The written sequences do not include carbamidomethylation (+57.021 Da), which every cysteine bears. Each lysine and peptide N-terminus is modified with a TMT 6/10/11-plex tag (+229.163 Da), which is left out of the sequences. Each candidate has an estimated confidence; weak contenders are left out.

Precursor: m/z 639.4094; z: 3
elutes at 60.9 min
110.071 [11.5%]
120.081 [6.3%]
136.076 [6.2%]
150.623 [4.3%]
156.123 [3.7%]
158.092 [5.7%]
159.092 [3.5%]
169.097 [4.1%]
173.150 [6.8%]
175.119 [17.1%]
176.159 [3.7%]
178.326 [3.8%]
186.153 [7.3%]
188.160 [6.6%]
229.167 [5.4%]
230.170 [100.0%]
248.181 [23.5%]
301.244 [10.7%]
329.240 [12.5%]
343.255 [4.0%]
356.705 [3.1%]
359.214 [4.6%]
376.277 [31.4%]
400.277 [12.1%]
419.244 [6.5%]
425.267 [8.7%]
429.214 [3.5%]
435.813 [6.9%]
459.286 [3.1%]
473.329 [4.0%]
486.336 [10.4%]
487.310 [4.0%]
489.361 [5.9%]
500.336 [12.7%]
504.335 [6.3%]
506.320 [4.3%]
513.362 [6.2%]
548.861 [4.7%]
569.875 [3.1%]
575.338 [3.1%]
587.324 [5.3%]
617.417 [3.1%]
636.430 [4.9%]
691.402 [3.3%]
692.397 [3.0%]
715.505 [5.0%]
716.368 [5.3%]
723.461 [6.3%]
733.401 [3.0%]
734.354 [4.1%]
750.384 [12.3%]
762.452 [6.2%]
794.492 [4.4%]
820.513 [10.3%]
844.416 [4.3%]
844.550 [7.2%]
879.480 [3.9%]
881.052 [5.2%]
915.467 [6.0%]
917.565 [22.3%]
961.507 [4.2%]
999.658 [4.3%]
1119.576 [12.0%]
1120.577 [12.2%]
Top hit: VALKEPPSFIK
ID confidence: near certain, 99%
Could also be: none
Modifications: only the fixed ones
Molecular formula: C83[13C]12H157N16[15N]3O21
Calculated monoisotopic mass: 1915.2115 Da
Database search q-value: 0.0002
Protein: Titin (TTN, Q8WZ42)
Protein positions: 5969-5979
Measured neutral mass: 1915.206 Da
Residues whose order the peaks leave open: none
Peaks accounted for: 120.081 (imm. F), 230.170 (intact tag), 301.244 (a1), 329.240 (b1), 376.277 (y1), 400.277 (b2), 429.214 (int PPSF), 435.813 (b4(2+)), 459.286 (y6(2+)), 489.361 (y2), 500.336 (b5(2+)), 506.320 (y9(3+)), 513.362 (b3), 548.861 (b6(2+)), 636.430 (y3), 723.461 (y4), 794.492 (y10(2+)), 820.513 (y5), 917.565 (y6), 999.658 (b5)

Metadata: Sample species: Homo sapiens. Recorded for this sample: material: lower extremity artery. Proteins were cut into peptides with trypsin. Mass spectrometer TripleTOF 5600, fragmentation HCD.